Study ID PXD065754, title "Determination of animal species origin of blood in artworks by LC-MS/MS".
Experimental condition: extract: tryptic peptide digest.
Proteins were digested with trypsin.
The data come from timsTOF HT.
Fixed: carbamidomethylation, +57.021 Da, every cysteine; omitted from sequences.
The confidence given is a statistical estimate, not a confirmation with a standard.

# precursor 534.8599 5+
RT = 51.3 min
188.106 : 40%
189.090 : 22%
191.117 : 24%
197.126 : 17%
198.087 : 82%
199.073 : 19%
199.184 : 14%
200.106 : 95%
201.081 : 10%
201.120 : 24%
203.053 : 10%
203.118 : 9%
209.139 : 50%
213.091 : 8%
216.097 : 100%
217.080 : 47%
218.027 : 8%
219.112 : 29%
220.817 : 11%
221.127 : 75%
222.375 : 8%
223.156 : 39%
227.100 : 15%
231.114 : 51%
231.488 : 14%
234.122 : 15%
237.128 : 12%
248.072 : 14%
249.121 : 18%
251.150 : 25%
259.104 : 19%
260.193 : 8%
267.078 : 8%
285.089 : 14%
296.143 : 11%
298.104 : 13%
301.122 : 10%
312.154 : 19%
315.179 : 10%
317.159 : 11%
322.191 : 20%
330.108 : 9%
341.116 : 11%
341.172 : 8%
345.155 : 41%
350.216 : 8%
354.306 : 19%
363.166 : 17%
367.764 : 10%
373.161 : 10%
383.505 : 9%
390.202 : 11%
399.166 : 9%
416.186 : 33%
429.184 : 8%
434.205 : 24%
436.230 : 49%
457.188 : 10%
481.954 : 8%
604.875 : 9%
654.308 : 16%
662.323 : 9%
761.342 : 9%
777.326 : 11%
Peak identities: a2 at 188.11 | b2-H2O at 198.09 | b2-NH3 at 199.07 | b2 at 216.10 | int(VDP) at 312.15 | y2 at 322.19 | b3-H2O at 345.16 | int(LHV) at 350.22 | b3 at 363.17 | b4-H2O at 416.19 | b4 at 434.21 | y3 at 436.23 | y5 at 662.32
Putative peptide: NTFAQLSELHCDKLHVDPENFR
Match probability: 0.75
Precursor neutral mass: 2669.263 Da